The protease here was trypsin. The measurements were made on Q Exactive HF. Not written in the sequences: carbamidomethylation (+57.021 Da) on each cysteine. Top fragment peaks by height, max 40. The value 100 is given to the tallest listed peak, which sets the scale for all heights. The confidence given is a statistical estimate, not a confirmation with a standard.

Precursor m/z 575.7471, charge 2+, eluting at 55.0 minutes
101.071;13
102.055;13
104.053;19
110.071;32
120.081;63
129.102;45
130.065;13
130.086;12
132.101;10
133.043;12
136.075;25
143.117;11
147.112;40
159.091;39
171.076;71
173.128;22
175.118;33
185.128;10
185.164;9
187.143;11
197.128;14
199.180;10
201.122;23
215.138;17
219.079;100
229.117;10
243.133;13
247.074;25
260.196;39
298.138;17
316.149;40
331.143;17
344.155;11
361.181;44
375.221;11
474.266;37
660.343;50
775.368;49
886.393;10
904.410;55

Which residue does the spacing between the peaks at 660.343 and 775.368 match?
Here the gap is 115.025, a match for aspartate (D) with its residue mass of 115.027.

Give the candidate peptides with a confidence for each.
DMEDWLGER - 0.99

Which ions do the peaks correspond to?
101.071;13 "unassigned"
102.055;13 "immonium E"
104.053;19 "immonium M"
110.071;32 "unassigned"
120.081;63 "unassigned"
129.102;45 "unassigned"
130.065;13 "unassigned"
130.086;12 "unassigned"
132.101;10 "unassigned"
133.043;12 "unassigned"
136.075;25 "unassigned"
143.117;11 "unassigned"
147.112;40 "unassigned"
159.091;39 "immonium W"
171.076;71 "unassigned"
173.128;22 "unassigned"
175.118;33 "y(1)+"
185.128;10 "unassigned"
185.164;9 "unassigned"
187.143;11 "unassigned"
197.128;14 "unassigned"
199.180;10 "unassigned"
201.122;23 "unassigned"
215.138;17 "unassigned"
219.079;100 "a(2)+"
229.117;10 "unassigned"
243.133;13 "unassigned"
247.074;25 "b(2)+"
260.196;39 "unassigned"
298.138;17 "unassigned"
316.149;40 "unassigned"
331.143;17 "unassigned"
344.155;11 "y(3)-NH3+"
361.181;44 "y(3)+"
375.221;11 "unassigned"
474.266;37 "y(4)+"
660.343;50 "y(5)+"
775.368;49 "y(6)+"
886.393;10 "y(7)-H2O+"
904.410;55 "y(7)+"

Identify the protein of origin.
Sperm flagellar protein 2-like (LOC116297120, A0A6P8I0A0, Actinia tenebrosa), residues 1566 to 1574.